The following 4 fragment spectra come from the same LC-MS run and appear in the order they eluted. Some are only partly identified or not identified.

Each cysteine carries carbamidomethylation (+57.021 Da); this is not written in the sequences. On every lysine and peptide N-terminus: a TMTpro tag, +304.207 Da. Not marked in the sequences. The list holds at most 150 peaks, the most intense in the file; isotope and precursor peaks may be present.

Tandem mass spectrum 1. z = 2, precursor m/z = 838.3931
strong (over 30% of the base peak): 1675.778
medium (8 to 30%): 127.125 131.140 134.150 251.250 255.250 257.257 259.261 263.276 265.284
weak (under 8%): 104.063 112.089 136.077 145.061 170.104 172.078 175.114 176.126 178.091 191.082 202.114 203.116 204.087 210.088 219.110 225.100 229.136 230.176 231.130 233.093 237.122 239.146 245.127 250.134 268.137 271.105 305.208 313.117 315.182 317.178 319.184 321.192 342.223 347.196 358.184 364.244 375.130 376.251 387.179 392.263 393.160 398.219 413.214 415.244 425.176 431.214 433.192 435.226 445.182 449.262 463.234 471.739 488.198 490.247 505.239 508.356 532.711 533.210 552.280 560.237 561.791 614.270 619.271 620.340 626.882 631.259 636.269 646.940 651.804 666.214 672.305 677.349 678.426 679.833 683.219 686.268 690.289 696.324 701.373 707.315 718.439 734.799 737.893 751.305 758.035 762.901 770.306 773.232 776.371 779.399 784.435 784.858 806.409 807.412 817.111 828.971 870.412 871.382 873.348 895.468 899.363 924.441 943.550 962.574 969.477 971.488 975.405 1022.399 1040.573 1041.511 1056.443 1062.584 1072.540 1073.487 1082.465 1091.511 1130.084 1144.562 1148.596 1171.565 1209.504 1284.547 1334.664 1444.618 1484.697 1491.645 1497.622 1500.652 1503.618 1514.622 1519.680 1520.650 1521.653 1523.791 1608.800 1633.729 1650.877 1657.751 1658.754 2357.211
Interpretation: SGGNWYAMENSR 60%; something else 40%
Measured neutral mass: 1674.772 Da
Fragment ions: {"127.125": "reporter ion", "131.140": "reporter ion", "134.150": "reporter ion", "136.077": "immonium Y", "245.127": "y2-NH3+", "358.184": "y3-H2O+", "449.262": "b2+", "505.239": "y4+", "614.270": "y10++", "620.340": "b4+", "636.269": "y5+", "690.289": "y6-NH3+", "707.315": "y6+", "806.409": "b5+", "807.412": "b5+ 13C", "969.477": "b6+", "1056.443": "y8+", "1171.565": "b8+", "1209.504": "y10-H2O+", "1284.547": "y11+", "1675.778": "prec+"}

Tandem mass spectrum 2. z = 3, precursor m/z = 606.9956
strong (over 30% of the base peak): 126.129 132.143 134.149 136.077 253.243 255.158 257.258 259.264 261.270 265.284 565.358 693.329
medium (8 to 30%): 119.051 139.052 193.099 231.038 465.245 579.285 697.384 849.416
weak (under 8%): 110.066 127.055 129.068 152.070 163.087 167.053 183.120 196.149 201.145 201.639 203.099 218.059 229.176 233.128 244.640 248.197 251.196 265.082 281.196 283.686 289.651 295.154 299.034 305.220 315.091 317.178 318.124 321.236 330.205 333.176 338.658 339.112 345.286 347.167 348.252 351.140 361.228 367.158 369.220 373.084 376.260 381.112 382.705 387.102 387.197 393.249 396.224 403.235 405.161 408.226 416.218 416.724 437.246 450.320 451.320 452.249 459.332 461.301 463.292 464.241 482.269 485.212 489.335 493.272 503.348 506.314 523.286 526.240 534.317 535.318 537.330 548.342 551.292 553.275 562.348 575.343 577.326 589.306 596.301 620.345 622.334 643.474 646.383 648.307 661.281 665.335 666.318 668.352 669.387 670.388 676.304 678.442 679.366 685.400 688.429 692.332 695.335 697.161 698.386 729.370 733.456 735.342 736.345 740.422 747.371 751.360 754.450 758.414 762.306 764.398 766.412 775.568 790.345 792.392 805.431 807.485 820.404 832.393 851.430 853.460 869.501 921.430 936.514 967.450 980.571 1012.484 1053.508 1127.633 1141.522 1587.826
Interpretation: CNNVGYEINK 99%
Error: +3.2 ppm
Explained intensity: 37%
Backbone bonds with an ion: 9 of 9
Measured neutral mass: 1817.965 Da
Fragment ions: {"126.129": "reporter ion", "132.143": "reporter ion", "134.149": "reporter ion", "136.077": "immonium Y", "437.246": "a1+", "451.320": "y1+", "465.245": "b1+", "548.342": "y2-NH3+", "551.292": "a2+", "565.358": "y2+", "579.285": "b2+", "665.335": "a3+", "676.304": "b3-NH3+", "678.442": "y3+", "693.329": "b3+", "764.398": "a4+", "792.392": "b4+", "807.485": "y4+", "832.393": "b5-NH3+", "849.416": "b5+", "1012.484": "b6+", "1141.522": "b7+"}

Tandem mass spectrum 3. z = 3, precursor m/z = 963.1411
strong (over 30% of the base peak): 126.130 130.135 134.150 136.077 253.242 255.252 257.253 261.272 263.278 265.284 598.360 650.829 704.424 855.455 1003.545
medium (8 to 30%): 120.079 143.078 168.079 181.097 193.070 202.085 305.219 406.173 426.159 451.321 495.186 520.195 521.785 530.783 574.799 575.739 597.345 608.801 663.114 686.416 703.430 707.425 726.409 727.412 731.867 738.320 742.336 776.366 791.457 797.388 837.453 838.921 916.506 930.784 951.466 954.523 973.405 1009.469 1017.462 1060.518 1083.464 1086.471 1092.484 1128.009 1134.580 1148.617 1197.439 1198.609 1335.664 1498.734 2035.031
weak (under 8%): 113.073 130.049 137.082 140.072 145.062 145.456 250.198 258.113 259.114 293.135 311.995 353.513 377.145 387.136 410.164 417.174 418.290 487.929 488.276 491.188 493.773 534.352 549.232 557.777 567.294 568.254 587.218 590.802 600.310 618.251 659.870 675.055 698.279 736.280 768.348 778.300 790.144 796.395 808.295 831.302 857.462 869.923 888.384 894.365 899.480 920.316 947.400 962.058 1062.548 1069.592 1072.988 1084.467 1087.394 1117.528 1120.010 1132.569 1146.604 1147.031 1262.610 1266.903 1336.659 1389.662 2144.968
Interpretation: LGTQPDSGSSTYQENYEQM[Oxidation]K 99%
Error: +6.1 ppm
Explained intensity: 34%
Backbone bonds with an ion: 11 of 19
Organism: Cricetulus griseus
Measured neutral mass: 2886.401 Da
Fragment ions: {"126.130": "reporter ion", "130.135": "reporter ion", "134.150": "reporter ion", "136.077": "immonium Y", "137.082": "immonium Y 13C", "418.290": "b1+", "451.321": "y1+", "557.777": "y6-H2O++", "598.360": "y2+", "686.416": "b4-H2O+", "704.424": "b4+", "726.409": "y3+", "727.412": "y3+ 13C", "768.348": "y9-NH3++", "791.457": "y4-CH4SO+", "837.453": "y4-H2O+", "855.455": "y4+", "899.480": "b6-NH3+", "916.506": "b6+", "954.523": "y5-CH4SO+", "1003.545": "b7+", "1083.464": "y16-H2O++", "1092.484": "y16++", "1132.569": "y6+", "1335.664": "b11+", "1336.659": "b11+ 13C", "1389.662": "y8+", "1498.734": "b12+", "2144.968": "b17-NH3+"}

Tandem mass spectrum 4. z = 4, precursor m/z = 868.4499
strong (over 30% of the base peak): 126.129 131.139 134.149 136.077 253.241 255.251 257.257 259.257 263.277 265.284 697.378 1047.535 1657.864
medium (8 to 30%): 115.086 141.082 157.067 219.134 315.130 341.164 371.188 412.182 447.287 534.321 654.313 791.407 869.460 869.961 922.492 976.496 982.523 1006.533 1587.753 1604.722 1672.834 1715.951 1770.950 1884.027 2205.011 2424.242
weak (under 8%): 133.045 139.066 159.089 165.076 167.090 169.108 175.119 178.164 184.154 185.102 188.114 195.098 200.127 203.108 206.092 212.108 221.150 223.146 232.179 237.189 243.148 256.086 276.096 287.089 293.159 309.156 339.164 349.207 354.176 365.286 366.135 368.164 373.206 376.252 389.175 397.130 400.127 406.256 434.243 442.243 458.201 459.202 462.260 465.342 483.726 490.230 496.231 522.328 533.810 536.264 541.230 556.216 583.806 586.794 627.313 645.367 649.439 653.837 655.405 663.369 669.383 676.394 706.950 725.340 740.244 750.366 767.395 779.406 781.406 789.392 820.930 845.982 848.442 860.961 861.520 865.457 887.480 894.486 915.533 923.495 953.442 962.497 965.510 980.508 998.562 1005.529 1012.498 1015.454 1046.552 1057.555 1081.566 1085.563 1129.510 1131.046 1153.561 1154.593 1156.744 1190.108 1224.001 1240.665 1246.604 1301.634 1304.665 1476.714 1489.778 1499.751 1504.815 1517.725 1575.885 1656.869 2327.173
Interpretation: AAGASEGQAPGEQELLPAGQAQVHSEMAK 90%
Error: -1.5 ppm
Explained intensity: 27%
Backbone bonds with an ion: 12 of 28
Measured neutral mass: 3469.770 Da
Fragment ions: {"126.129": "reporter ion", "131.139": "reporter ion", "134.149": "reporter ion", "376.252": "b1+", "447.287": "b2+", "791.407": "b6+", "820.930": "y13-NH3++", "848.442": "b7+", "976.496": "b8+", "1006.533": "y6+", "1047.535": "b9+", "1489.778": "y11+", "1587.753": "b14+", "1657.864": "y13+", "1770.950": "y14+", "1884.027": "y15+", "2327.173": "y19+", "2424.242": "y20+"}

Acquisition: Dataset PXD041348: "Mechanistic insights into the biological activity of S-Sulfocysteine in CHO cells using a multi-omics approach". Derived from Cricetulus griseus. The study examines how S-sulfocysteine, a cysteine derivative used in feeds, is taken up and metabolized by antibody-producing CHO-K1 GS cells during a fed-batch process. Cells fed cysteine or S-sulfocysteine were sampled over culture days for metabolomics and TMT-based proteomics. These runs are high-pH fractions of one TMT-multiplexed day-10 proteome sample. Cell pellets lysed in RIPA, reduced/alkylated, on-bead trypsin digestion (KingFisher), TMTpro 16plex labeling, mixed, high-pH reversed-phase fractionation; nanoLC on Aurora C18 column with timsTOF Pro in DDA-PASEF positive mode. Experimental condition: run type: fraction series; strain: CHO-K1 GS; material: cells; extract: tryptic peptides, high pH reversed-phase fraction; fraction: fraction 2. Digestion of the proteins employed trypsin. Mass spectrometer: timsTOF Pro.